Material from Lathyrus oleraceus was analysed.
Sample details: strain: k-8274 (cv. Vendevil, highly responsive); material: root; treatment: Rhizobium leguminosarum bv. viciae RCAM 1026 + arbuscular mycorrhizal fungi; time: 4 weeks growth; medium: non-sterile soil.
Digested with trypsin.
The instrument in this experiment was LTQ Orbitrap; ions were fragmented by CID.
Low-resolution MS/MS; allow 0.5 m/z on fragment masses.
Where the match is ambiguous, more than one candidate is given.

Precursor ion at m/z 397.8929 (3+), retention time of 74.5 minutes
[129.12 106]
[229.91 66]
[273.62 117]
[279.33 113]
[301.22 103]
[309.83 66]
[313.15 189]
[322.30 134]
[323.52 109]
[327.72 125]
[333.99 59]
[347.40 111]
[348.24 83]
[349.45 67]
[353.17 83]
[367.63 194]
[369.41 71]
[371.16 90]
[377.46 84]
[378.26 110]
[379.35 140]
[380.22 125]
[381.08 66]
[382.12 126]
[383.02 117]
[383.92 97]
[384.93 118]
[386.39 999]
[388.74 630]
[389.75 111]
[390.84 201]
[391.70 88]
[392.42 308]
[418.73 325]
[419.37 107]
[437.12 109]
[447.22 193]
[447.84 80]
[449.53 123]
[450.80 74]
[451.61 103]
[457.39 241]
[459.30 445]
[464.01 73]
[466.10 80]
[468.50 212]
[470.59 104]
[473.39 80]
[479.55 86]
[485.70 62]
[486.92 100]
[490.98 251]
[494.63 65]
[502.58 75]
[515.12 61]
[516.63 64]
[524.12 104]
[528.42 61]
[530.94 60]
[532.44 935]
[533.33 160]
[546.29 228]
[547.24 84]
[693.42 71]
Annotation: 322.30 y2, 459.30 y3, 546.29 y4, 273.62 y4++, 693.42 y5, 347.40 y5++, 468.50 y7++, 532.44 y8++, 386.39 b3, 367.63 b6++, 528.42 y4-H2O, 369.41 b3-NH3, 547.24 y4 13C
Best candidate: KKEIFSHFR
Match probability: 99%
Not ruled out: none close
Modifications: none; Formula: C56H86N16O13; Mass error: +0.7 ppm; Share of listed intensity explained: 37%; Cleavages seen: 7 of 8; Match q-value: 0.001; Protein match: Dirigent protein (KIW84_076788, A0A9D4VZ62); Residues: 33-41; Protein's organism: Pisum sativum; Order not fixed by the main ion series: F8-R9